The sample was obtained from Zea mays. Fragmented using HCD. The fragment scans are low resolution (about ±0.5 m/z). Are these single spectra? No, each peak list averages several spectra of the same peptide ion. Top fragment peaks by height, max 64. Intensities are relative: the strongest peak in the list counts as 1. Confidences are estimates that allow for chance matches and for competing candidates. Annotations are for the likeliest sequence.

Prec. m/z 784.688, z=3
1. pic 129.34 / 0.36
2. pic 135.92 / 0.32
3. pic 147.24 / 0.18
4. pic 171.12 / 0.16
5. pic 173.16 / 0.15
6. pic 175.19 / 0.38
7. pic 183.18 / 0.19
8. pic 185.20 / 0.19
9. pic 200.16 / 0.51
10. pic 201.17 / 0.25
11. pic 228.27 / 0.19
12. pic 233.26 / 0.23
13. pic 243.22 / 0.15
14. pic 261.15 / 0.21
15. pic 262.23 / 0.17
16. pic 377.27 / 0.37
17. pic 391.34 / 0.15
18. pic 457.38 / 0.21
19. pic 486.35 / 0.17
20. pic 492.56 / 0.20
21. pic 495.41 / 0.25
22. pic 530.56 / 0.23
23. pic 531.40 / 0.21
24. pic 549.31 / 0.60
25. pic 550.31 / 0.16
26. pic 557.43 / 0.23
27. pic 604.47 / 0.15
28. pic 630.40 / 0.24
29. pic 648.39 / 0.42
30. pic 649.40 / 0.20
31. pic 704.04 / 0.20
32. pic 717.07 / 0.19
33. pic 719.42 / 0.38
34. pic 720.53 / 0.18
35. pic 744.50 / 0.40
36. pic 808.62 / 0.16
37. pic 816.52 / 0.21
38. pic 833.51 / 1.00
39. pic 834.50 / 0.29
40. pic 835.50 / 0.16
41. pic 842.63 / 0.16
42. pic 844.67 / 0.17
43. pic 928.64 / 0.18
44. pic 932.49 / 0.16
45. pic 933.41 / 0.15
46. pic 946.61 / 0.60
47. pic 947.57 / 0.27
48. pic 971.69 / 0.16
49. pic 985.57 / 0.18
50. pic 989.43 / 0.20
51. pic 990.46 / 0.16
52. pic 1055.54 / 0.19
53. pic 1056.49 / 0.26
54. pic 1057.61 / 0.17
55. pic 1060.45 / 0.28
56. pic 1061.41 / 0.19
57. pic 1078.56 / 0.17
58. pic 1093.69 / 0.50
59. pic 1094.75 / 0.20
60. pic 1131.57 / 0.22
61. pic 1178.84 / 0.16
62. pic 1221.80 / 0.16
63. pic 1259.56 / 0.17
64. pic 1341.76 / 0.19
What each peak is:
175.19,y1
228.27,y2-H2O
377.27,y3
495.41,b10^2
549.31,y5
550.31,y5 13C
557.43,b12-H2O^2
630.40,b13^2 or y6-H2O
648.39,y6
649.40,y6 13C
704.04,b14^2
719.42,y7
720.53,y7 13C
744.50,b7
808.62,b16-H2O^2
833.51,y8
834.50,y8 13C
932.49,b9 or y19-H2O^2
946.61,y9
947.57,y9 13C
989.43,b10
990.46,b10 13C
1060.45,b11
1061.41,b11 13C
1093.69,y10
1094.75,y10 13C
1131.57,b12
1221.80,y11
1259.56,b13
Match: FN[Deamidated]HASADGMGAAQFINAVGDMAR (confidence 99%)
Modifications: deamidation on N2
Share of listed intensity explained: 55%
Order not fixed by the main ion series: F1-D7, G8-G10, G19-D20, M21-A22